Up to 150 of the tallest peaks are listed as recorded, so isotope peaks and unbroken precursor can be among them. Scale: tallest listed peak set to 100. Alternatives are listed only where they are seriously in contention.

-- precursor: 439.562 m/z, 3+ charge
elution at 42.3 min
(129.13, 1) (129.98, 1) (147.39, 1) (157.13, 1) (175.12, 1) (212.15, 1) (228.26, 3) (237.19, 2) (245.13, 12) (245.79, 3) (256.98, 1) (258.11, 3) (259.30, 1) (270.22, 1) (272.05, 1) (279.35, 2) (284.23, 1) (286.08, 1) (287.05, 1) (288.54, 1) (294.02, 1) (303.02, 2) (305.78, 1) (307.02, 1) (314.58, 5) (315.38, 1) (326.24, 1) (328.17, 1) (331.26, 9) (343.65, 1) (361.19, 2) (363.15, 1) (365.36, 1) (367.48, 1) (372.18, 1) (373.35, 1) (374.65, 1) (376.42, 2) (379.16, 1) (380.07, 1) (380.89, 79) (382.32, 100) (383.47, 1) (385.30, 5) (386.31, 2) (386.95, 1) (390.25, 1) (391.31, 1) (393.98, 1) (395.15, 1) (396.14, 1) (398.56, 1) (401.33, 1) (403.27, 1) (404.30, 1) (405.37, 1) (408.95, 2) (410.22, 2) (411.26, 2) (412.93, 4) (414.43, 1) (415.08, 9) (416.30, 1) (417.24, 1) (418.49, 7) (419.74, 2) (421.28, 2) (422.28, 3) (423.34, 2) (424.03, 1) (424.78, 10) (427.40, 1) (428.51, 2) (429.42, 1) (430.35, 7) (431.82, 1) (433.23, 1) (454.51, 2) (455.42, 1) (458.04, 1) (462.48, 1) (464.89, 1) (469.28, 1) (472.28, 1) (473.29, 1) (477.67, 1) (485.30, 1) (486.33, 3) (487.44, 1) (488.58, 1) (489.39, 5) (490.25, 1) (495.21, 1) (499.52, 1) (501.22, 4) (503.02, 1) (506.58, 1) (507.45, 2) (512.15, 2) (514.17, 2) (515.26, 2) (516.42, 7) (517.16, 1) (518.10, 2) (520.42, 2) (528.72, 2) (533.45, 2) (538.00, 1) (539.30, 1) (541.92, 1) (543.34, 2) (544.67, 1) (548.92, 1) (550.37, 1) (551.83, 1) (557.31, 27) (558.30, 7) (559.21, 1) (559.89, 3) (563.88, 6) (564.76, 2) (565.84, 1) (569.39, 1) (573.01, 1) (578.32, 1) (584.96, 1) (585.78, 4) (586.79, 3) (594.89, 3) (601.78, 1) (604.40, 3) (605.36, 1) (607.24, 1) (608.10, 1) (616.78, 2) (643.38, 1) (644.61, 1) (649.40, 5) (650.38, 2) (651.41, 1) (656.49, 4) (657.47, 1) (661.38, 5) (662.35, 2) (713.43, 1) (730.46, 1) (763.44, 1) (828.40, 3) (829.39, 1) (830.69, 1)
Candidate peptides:
  [+57.0215]-DLRDVGDWRK (0.60)
  DLRD[+57.0215]VGDWRK (0.05)
  something else (0.35)
Observed mass: 1315.664 Da
Ions assigned, taking the likeliest candidate:
245.13 → y3^2
258.11 → a2
331.26 → y5^2
380.89 → y6^2
382.32 → y9^3
415.08 → b7^2
489.39 → y3
490.25 → y3 iso1
516.42 → y8^2
557.31 → b4
558.30 → b4 iso1
585.78 → b9^2
604.40 → y4
605.36 → y4 iso1
656.49 → b5
657.47 → b5 iso1
661.38 → y5
662.35 → y5 iso1
828.40 → b7
829.39 → b7 iso1

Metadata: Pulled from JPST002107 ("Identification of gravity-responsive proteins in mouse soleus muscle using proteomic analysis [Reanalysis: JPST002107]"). Sample from Mus musculus. Protein digestion was performed with trypsin. Instrument: LTQ Orbitrap Elite, CID. Fragment tolerance: 0.5 m/z.